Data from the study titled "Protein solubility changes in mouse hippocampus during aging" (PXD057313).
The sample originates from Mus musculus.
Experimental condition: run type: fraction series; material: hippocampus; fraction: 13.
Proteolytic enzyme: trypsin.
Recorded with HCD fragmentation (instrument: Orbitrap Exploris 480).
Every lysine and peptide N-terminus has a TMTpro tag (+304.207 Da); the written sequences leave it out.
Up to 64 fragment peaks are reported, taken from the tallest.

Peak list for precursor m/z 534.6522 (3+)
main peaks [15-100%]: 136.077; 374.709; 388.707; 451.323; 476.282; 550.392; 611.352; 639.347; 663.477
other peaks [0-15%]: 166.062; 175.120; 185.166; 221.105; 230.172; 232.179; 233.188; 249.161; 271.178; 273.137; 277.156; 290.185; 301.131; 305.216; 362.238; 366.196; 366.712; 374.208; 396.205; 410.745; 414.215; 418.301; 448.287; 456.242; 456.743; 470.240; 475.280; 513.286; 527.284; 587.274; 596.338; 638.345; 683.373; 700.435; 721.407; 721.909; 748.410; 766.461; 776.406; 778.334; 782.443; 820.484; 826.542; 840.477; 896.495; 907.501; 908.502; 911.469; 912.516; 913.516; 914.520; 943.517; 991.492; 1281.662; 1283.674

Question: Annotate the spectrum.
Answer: y(1) 451.32; y(2) 550.39; y(3) 663.48; y(4) 826.54; b(1) 362.24; b(2) 476.28; b(3) 639.35; b(4) 776.41; b(4)(2+) 388.71; b(5)(2+) 470.24; a(2) 448.29; a(3) 611.35; a(4) 748.41; int(YL-CO) 249.16; int(YH-CO) 273.14; int(YL) 277.16; int(YH) 301.13; int(HYL) 414.22; int(HYLV) 513.29; immonium Y 136.08; intact tag 305.22

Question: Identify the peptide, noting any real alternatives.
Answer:
1. GNYHYLVK, probability 99%

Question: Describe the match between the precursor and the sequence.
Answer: By calculation the m/z is 534.6480, which means an error of +7.8 ppm.

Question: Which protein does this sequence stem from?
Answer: Chromodomain helicase DNA binding protein 3 (Chd3, B1AR17), residues 697 to 704.

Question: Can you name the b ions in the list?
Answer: b1, b2, b3, b4 and b5.